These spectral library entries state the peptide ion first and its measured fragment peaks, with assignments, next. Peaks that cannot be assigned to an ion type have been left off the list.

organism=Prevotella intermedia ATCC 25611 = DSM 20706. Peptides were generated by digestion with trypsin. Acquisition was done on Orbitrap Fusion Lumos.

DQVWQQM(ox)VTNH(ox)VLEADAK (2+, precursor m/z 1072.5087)
129.102 = 14 <y(1)-H2O>
130.086 = 5 <y(1)-NH3>
147.112 = 14 <y(1)>
159.091 = 8 <imm(W)>
213.159 = 8 <internal VL>
218.150 = 42 <y(2)>
227.066 = 6 <b(2)-NH3>
244.092 = 100 <b(2)>
286.154 = 8 <internal VW>
315.145 = 11 <internal WQ>
333.176 = 18 <y(3)>
343.161 = 67 <b(3)>
404.214 = 27 <y(4)>
501.243 = 6 <a(4)>
529.240 = 18 <b(4)>
533.256 = 15 <y(5)>
646.339 = 13 <y(6)>
657.297 = 6 <b(5)>
745.408 = 47 <y(7)>
799.878 = 6 <y(14)-NH3 2+>
869.430 = 12 <y(15)-CH4SO 2+>
898.462 = 31 <y(8)>
901.430 = 8 <y(15) 2+>
901.930 = 14 <y(15) 2+ isotope>
967.468 = 6 <b(8)-CH4SO>
1040.509 = 19 <p-CH4SO 2+>
1113.554 = 19 <y(10)>
1212.620 = 13 <y(11)>
1295.652 = 14 <y(12)-CH4SO>
1359.660 = 9 <y(12)>
1399.605 = 8 <b(11)>
1423.712 = 5 <y(13)-CH4SO>
1551.777 = 6 <y(14)-CH4SO>
1598.741 = 9 <y(14)-NH3>
1737.856 = 10 <y(15)-CH4SO>
Confidence in the match: 90%